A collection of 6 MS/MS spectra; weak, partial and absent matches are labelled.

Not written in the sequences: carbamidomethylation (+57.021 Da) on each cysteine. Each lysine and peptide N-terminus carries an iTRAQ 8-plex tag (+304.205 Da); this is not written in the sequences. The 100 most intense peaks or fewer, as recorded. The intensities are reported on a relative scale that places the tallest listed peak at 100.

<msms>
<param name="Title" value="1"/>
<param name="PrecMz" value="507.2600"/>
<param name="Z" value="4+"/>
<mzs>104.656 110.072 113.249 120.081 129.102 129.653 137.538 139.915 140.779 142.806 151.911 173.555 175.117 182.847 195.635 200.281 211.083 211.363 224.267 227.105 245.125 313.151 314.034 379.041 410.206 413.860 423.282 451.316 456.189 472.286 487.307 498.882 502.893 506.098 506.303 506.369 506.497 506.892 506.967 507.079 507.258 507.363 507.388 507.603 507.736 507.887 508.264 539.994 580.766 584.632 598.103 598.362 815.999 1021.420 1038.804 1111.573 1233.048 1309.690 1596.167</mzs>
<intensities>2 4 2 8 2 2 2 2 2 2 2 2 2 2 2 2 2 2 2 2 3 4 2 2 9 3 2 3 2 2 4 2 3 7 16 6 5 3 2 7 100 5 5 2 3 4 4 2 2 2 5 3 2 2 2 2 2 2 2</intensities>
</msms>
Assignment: no confident match
Neutral mass: 2025.011 Da

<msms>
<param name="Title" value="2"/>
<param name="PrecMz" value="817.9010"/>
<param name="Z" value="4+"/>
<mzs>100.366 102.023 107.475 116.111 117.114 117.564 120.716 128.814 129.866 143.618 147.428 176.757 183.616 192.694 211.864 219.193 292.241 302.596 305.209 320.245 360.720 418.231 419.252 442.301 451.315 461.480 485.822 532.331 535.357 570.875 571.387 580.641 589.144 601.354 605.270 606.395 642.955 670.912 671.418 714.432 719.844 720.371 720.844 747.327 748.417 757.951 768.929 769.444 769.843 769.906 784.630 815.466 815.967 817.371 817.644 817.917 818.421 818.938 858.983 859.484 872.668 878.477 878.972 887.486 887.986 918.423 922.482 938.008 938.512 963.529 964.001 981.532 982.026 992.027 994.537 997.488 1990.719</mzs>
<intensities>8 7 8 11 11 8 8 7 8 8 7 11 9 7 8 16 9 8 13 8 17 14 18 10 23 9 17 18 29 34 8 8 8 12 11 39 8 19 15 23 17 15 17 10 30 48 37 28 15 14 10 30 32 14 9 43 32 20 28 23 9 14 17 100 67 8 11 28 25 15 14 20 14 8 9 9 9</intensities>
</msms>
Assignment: NLS(ph)FSSDGDSTGSDSSEAAVSKK
Posterior probability: 0.85
Other possibilities: NLSFS(ph)SDGDSTGSDSSEAAVSKK (prob. 0.10)
The fragments leave the site open.
Neutral mass: 3267.575 Da | Order not shown by the fragments: S3-D9
Marked peaks (top candidate):
- 116.111: tag reporter
- 117.114: tag reporter
- 305.209: cleaved tag
- 419.252: b1
- 442.301: y2(2+)
- 451.315: y1
- 485.822: y3(2+)
- 532.331: b2
- 535.357: y4(2+)
- 570.875: y5(2+)
- 601.354: b3-H3PO4
- 606.395: y6(2+)
- 670.912: y7(2+)
- 671.418: y7(2+)+i
- 714.432: y8(2+)
- 748.417: b4-H3PO4
- 757.951: y9(2+)
- 815.466: y10(2+)
- 815.967: y10(2+)+i
- 858.983: y11(2+)
- 859.484: y11(2+)+i
- 878.477: y12-H2O(2+)
- 878.972: y12-NH3(2+)
- 887.486: y12(2+)
- 887.986: y12(2+)+i
- 922.482: b6-H3PO4
- 938.008: y13(2+)
- 938.512: y13(2+)+i
- 981.532: y14(2+)
- 982.026: y14(2+)+i

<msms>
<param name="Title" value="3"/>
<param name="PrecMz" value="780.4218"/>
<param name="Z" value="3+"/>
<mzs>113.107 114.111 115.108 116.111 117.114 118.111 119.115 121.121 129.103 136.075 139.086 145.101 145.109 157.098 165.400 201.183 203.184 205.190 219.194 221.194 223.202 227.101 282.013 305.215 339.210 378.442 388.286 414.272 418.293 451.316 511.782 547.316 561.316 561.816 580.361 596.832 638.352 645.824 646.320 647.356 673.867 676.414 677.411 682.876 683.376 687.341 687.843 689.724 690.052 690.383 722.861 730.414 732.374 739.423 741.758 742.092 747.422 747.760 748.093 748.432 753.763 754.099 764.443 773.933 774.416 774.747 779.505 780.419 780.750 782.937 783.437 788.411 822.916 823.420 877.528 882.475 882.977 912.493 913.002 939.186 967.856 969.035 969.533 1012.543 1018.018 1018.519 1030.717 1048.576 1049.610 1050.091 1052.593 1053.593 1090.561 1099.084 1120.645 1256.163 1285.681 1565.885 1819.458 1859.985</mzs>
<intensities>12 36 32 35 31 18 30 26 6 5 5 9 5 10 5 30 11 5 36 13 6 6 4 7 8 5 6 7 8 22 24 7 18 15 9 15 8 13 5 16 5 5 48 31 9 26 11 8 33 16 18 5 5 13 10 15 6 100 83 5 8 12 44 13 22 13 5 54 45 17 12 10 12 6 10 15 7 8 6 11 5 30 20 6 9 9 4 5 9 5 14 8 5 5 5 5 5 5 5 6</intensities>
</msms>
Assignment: IYSRES(ph)VATAISPEK
Posterior probability: 0.80
Other possibilities: IYS(ph)RESVATAISPEK (prob. 0.20)
The fragments leave the site open.
Neutral mass: 2338.244 Da
Marked peaks (top candidate):
- 113.107: tag reporter
- 114.111: tag reporter
- 115.108: tag reporter
- 116.111: tag reporter
- 117.114: tag reporter
- 118.111: tag reporter
- 119.115: tag reporter
- 121.121: tag reporter
- 136.075: immonium Y
- 227.101: internal PE
- 305.215: cleaved tag
- 339.210: y3(2+)
- 418.293: b1
- 451.316: y1
- 511.782: b6-H3PO4(2+)
- 561.316: b7-H3PO4(2+)
- 561.816: b7-H3PO4(2+)+i
- 580.361: y2
- 596.832: b8-H3PO4(2+)
- 645.824: b8(2+)
- 646.320: b8(2+)+i
- 647.356: b9-H3PO4(2+)
- 677.411: y3
- 682.876: b10-H3PO4(2+)
- 683.376: b10-H3PO4(2+)+i
- 687.341: b9-H2O(2+)
- 687.843: b9-H2O(2+)+i
- 722.861: b10-H2O(2+)
- 739.423: b11-H3PO4(2+)
- 747.422: y4-NH3
- 747.760: precursor-H3PO4(3+)
- 748.093: precursor-H3PO4(3+)+i
- 748.432: precursor-H3PO4(3+)+2i
- 764.443: y4
- 774.416: precursor-H2O(3+)
- 774.747: precursor-H2O(3+)+i
- 780.419: precursor(3+)
- 780.750: precursor(3+)+i
- 782.937: b12-H3PO4(2+)
- 783.437: b12-H3PO4(2+)+i
- 788.411: b11(2+)
- 822.916: b12-H2O(2+)
- 823.420: b12-H2O(2+)+i
- 877.528: y5
- 912.493: y14-H3PO4(2+)
- 913.002: y14-H3PO4(2+)+i
- 1049.610: y7
- 1120.645: y8

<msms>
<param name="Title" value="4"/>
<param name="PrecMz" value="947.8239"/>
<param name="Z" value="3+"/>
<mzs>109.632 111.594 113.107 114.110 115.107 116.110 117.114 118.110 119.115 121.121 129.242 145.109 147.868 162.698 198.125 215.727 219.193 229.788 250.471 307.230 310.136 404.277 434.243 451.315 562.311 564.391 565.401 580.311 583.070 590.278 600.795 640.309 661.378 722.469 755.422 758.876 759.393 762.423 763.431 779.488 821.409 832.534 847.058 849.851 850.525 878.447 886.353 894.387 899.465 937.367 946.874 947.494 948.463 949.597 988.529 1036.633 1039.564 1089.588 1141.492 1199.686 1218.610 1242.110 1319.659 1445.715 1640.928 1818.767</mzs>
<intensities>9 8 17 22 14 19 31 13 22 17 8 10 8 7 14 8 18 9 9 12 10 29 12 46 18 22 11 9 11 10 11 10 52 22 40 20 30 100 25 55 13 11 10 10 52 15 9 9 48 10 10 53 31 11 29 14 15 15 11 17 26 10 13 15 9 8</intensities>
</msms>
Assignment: EGAVTPETETGS(ph)VYSVAGGTIK
Posterior probability: 0.90
Other possibilities: EGAVTPETET(ph)GSVYSVAGGTIK (prob. 0.05)
The fragments leave the site open.
Neutral mass: 2840.450 Da | Order not shown by the fragments: E1-A3, P6-E7, T8-E9, G11-V13, G19-T20
Marked peaks (top candidate):
- 113.107: tag reporter
- 114.110: tag reporter
- 115.107: tag reporter
- 116.110: tag reporter
- 117.114: tag reporter
- 118.110: tag reporter
- 119.115: tag reporter
- 121.121: tag reporter
- 451.315: y1
- 562.311: b3
- 564.391: y2
- 565.401: y2+i
- 661.378: b4
- 722.469: y4
- 762.423: b5
- 763.431: b5+i
- 779.488: y5
- 850.525: y6
- 949.597: y7
- 988.529: b7
- 1036.633: y8
- 1199.686: y9
- 1218.610: b9
- 1319.659: b10
- 1445.715: b12-H3PO4

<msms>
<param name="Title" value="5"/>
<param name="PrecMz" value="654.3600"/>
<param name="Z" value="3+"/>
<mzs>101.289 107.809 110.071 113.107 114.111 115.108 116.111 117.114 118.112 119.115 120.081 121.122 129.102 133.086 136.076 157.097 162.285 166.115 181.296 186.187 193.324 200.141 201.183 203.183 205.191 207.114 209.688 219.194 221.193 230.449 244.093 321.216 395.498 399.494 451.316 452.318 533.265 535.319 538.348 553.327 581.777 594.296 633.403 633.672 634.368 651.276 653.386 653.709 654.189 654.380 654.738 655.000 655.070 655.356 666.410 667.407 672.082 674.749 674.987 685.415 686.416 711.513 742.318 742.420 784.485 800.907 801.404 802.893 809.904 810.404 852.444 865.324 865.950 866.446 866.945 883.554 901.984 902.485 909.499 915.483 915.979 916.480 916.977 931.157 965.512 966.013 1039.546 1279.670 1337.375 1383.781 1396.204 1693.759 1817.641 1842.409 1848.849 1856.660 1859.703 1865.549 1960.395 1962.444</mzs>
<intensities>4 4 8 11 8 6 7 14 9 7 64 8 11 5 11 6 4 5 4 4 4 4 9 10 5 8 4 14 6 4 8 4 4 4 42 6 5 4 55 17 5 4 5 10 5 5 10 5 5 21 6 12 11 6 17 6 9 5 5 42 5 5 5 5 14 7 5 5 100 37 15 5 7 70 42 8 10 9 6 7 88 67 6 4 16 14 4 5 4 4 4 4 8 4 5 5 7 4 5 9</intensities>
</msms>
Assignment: GEWKS(ph)FSK
Posterior probability: 0.99
Other possibilities: none
Neutral mass: 1960.058 Da | Order not shown by the fragments: G1-K4
Marked peaks:
- 113.107: tag reporter
- 114.111: tag reporter
- 115.108: tag reporter
- 116.111: tag reporter
- 117.114: tag reporter
- 118.112: tag reporter
- 119.115: tag reporter
- 121.122: tag reporter
- 451.316: y1
- 452.318: y1+i
- 538.348: y2
- 634.368: y5-NH3(2+)
- 667.407: y3-H2O
- 685.415: y3
- 686.416: y3+i
- 852.444: y4

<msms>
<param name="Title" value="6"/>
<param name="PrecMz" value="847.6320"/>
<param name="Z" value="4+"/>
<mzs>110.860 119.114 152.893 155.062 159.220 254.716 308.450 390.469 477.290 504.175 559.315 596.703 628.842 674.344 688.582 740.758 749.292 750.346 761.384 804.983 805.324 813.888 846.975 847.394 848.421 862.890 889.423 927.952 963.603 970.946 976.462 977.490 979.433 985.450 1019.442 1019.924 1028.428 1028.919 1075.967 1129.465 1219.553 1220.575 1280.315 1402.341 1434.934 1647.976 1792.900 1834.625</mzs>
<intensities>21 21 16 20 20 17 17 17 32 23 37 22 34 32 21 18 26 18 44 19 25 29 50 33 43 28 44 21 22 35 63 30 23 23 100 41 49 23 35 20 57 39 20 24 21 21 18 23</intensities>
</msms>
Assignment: none found
Neutral mass: 3386.499 Da

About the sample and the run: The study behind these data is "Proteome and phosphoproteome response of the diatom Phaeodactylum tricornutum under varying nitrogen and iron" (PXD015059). Sample: Phaeodactylum tricornutum. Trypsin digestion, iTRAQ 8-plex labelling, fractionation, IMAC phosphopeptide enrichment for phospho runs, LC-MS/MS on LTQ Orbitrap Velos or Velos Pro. Which instrument? LTQ Orbitrap Velos.